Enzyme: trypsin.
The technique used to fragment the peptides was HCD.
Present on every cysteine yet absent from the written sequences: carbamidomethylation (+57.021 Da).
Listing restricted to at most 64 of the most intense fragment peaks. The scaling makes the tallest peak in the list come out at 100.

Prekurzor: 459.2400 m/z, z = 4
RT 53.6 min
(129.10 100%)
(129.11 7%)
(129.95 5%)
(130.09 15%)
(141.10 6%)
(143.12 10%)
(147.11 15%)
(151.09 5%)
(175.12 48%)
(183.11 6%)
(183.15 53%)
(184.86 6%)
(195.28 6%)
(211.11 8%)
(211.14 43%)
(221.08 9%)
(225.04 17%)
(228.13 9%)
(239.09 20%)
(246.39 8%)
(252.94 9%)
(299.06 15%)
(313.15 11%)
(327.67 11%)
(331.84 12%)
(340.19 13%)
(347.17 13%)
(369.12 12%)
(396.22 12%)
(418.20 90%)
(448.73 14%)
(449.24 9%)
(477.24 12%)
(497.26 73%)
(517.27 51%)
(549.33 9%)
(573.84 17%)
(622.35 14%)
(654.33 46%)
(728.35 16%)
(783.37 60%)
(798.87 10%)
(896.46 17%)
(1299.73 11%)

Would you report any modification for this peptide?
No, nothing to report.

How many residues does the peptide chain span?
Number of residues: 17.

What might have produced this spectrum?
{"KTPSQEGLPLEHVAGDR": "99%"}

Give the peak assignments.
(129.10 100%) ?
(129.11 7%) ?
(129.95 5%) ?
(130.09 15%) ?
(141.10 6%) ?
(143.12 10%) ?
(147.11 15%) ?
(151.09 5%) ?
(175.12 48%) y1+
(183.11 6%) ?
(183.15 53%) int LP-CO
(184.86 6%) ?
(195.28 6%) ?
(211.11 8%) ?
(211.14 43%) int LP
(221.08 9%) ?
(225.04 17%) ?
(228.13 9%) int VAG
(239.09 20%) ?
(246.39 8%) ?
(252.94 9%) ?
(299.06 15%) ?
(313.15 11%) int PSQ
(327.67 11%) y6++
(331.84 12%) y9+++
(340.19 13%) int PLE
(347.17 13%) y3+
(369.12 12%) ?
(396.22 12%) b4-H2O+
(418.20 90%) y4+
(448.73 14%) y8++
(449.24 9%) ?
(477.24 12%) int PLEH
(497.26 73%) y9++
(517.27 51%) y5+
(549.33 9%) ?
(573.84 17%) ?
(622.35 14%) ?
(654.33 46%) y6+
(728.35 16%) b7+
(783.37 60%) y7+
(798.87 10%) ?
(896.46 17%) y8+
(1299.73 11%) ?

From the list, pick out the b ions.
b7.

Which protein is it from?
tRNA (uracil-5-)-methyltransferase homolog A (TRMT2A, Q8IZ69), residues 375 to 391.